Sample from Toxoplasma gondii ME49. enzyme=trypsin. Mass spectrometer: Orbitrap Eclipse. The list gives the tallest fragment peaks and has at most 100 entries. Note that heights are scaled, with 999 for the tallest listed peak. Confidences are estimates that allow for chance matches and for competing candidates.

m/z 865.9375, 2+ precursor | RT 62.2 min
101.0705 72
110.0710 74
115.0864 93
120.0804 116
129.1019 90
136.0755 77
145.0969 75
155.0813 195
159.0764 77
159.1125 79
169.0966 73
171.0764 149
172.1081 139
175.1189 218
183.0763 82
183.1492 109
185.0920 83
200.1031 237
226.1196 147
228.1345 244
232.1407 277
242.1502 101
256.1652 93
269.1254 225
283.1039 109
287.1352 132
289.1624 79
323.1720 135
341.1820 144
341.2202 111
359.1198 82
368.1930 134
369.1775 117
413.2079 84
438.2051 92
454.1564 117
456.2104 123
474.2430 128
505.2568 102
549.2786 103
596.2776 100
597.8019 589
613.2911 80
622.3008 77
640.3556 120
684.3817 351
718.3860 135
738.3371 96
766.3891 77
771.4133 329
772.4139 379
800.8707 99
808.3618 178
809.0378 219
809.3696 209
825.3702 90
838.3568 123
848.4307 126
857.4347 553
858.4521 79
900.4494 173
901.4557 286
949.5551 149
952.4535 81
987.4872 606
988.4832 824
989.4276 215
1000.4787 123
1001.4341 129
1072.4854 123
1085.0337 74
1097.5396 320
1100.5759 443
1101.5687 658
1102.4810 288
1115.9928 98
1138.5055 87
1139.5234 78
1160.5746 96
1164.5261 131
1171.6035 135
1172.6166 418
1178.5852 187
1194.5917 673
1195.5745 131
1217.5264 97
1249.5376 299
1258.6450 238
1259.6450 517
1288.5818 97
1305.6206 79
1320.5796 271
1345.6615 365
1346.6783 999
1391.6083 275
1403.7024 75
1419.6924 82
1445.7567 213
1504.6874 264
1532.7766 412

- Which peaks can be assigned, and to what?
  {"175.1189": "y1 +R", "232.1407": "y2 +G", "289.1624": "y3 +G", "474.2430": "y6 +GGA", "684.3817": "y8 +PL", "771.4133": "y9 +S", "900.4494": "y10 +E", "987.4872": "y11 +S", "1100.5759": "y12 +L", "1171.6035": "y13 +A", "1258.6450": "y14 +S", "1345.6615": "y15 +S", "766.3891": "y17 2+ +SV", "200.1031": "b2 +QA", "287.1352": "b3 +S", "183.0763": "b2-NH3", "269.1254": "b3-H2O", "368.1930": "b4-H2O", "369.1775": "b4-NH3", "456.2104": "b5-NH3", "613.2911": "b7-H2O", "101.0705": "a1", "172.1081": "a2", "857.4347": "p-NH3 2+", "228.1345": "internal LGG"}

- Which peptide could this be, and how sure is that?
  QASVSSALSESPLGGAGGR
Conf.: confident